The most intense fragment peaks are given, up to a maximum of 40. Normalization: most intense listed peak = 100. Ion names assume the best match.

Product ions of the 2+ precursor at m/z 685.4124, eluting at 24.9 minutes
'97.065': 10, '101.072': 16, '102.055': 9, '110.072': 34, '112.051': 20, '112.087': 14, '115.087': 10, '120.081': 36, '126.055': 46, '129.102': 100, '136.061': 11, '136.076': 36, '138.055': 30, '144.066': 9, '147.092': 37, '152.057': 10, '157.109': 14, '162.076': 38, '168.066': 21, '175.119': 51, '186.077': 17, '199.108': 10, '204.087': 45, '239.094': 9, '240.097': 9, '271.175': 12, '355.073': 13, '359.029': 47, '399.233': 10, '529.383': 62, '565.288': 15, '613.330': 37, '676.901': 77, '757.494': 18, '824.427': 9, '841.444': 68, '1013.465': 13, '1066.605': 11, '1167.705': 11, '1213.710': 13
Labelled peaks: 175.119 -> y1+; 529.383 -> y4+; 757.494 -> y6+; 1213.710 -> y10+; 399.233 -> b3+; 613.330 -> b5+; 841.444 -> b7+; 157.109 -> y1-H2O+; 271.175 -> y2-NH3+; 676.901 -> p-NH3++; 102.055 -> imm E; 112.087 -> imm R-NH3
Leading candidate: RLEVDIDIKIR (prob. 98%)
Formula: C60H108N18O18; Calculated mass: 1368.8089 Da; Precursor error: +1.0 ppm; Share of listed intensity explained: 36%; Bond coverage: 5 of 10; Organism: Homo sapiens; Precursor neutral mass: 1368.810 Da

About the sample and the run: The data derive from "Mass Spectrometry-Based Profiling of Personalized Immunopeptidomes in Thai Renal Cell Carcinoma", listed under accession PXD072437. Organism: Homo sapiens. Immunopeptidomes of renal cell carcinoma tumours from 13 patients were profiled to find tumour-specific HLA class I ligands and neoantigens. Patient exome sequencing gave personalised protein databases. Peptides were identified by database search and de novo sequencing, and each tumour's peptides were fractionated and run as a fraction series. Protease digestion: not performed. The instrument was Q Exactive HF.